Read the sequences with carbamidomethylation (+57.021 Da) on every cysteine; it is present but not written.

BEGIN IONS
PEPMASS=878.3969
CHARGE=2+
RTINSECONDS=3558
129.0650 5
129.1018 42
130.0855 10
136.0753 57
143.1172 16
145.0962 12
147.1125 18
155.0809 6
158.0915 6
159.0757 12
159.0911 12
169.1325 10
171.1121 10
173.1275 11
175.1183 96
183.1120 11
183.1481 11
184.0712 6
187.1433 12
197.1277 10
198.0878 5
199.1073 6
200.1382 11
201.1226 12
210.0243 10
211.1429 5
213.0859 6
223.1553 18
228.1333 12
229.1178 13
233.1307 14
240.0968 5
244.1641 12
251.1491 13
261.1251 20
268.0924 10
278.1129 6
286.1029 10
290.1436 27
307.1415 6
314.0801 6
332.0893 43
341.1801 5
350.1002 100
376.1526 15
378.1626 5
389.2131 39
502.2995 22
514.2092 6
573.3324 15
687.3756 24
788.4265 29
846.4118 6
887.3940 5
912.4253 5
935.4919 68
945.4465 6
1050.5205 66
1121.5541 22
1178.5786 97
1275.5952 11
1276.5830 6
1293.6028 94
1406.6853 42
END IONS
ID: DSM[Oxidation]LDGADFTNAIVDR
ID confidence: secure, 99%
Other possibilities: none in contention
Modifications: oxidation on M3 | Chemical formula: C72H114N20O29S | Backbone bonds with an ion: 13 of 15 | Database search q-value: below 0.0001 | Order not shown by the fragments: D1-M3
Labelled peaks: 129.0650 -> internal-GA, 158.0915 -> y1-NH3, 175.1183 -> y1, 201.1226 -> internal-LD-CO, 229.1178 -> internal-LD, 233.1307 -> internal-M[Oxidation]L-CO, 261.1251 -> internal-M[Oxidation]L, 286.1029 -> b3-CH4SO, 290.1436 -> y2, 332.0893 -> b3-H2O, 350.1002 -> b3, 376.1526 -> internal-M[Oxidation]LD, 389.2131 -> y3, 502.2995 -> y4, 514.2092 -> b5-CH4SO, 573.3324 -> y5, 687.3756 -> y6, 788.4265 -> y7, 935.4919 -> y8, 1050.5205 -> y9, 1121.5541 -> y10, 1178.5786 -> y11, 1275.5952 -> y12-H2O, 1276.5830 -> y12-NH3, 1293.6028 -> y12, 1406.6853 -> y13

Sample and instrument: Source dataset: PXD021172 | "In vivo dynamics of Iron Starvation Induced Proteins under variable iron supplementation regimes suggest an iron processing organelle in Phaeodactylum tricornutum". The sample analysed here came from Phaeodactylum tricornutum. Conditions of this sample: material: cells. Cleavage enzyme: trypsin. What were the spectra measured on? Q Exactive Plus.